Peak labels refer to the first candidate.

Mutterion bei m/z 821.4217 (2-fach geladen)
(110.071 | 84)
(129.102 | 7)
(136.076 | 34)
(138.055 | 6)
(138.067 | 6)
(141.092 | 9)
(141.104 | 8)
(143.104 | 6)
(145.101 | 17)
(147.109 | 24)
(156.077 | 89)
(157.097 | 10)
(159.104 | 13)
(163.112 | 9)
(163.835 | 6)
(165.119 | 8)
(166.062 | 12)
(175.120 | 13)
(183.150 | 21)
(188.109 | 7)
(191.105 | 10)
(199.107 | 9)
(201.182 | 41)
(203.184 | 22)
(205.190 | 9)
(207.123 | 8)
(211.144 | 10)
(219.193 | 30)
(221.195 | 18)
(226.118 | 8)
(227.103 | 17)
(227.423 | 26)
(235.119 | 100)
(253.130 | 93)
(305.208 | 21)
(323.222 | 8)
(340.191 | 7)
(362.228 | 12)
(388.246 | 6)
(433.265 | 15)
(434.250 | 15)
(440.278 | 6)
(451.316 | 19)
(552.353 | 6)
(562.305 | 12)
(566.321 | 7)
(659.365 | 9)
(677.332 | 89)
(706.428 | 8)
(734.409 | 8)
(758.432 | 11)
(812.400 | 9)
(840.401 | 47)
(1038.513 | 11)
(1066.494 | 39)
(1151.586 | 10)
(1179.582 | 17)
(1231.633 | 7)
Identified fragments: y2-H2O+ = 235.119; y2+ = 253.130; b4+ = 677.332; y1+ = 156.077; H immonium = 110.071; b5+ = 840.401; b7+ = 1066.494; Y immonium = 136.076; internal LP-CO = 183.150; cleaved tag = 305.208; b8+ = 1179.582; internal PE = 227.103; b2+ = 433.265; b1+ = 362.228; b3+ = 562.305; a8+ = 1151.586; internal LP = 211.144; a5+ = 812.400; internal PE-CO = 199.107; y1-H2O+ = 138.067
Top candidate: (+304.21)-GAEDYPELPIPH, 0.99
Modified residues: an iTRAQ 8-plex tag on the N-terminus; Calculated monoisotopic mass: 1640.8353 Da; Precursor error: -3.9 ppm; Share of listed intensity explained: 62%; Backbone bonds with an ion: 9 of 11; Specificity: one end was not made by the enzyme

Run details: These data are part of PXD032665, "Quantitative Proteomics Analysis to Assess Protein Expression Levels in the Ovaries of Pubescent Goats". Species sampled: Capra hircus. Recorded for this sample: strain: Anhui white goat; material: ovary; itraq mix: prepubertal and pubertal ovaries. The digesting enzyme was trypsin. The mass spectrometer was Q Exactive HF.